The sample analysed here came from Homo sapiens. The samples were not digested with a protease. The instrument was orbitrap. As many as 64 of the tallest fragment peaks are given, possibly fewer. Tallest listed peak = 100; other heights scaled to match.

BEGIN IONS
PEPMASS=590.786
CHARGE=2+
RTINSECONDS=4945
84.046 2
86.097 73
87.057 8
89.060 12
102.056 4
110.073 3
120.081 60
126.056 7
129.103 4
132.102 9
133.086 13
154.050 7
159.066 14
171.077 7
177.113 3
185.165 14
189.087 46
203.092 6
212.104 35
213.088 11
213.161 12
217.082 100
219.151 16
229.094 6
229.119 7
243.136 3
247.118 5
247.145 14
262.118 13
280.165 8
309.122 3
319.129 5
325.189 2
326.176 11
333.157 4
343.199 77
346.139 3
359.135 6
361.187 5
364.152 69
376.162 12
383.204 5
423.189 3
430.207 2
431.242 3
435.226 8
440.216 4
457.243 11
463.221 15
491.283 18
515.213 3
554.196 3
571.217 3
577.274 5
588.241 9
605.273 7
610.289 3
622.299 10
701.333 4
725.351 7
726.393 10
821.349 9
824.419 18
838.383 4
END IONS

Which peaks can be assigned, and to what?
132.10 y1 +I
343.20 y3 +PN
457.24 y4 +N
217.08 b2 +SE
364.15 b3 +F
463.22 b4 +V
610.29 b5 +F
838.38 b7 +NN
229.12 y2-NH3
325.19 y3-H2O
326.18 y3-NH3
440.22 y4-NH3
701.33 y6-NH3
346.14 b3-H2O
821.35 b7-NH3
189.09 a2
435.23 a4
212.10 int. NP
219.15 int. FV-CO
229.09 int. NN
247.15 int. FV
262.12 int. FN
361.19 int. VFN
376.16 int. FNN
84.05 E-H2O immonium
86.10 L/I immonium
87.06 N immonium
102.06 E immonium
120.08 F immonium

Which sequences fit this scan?
SEFVFNNPNI - secure, 99%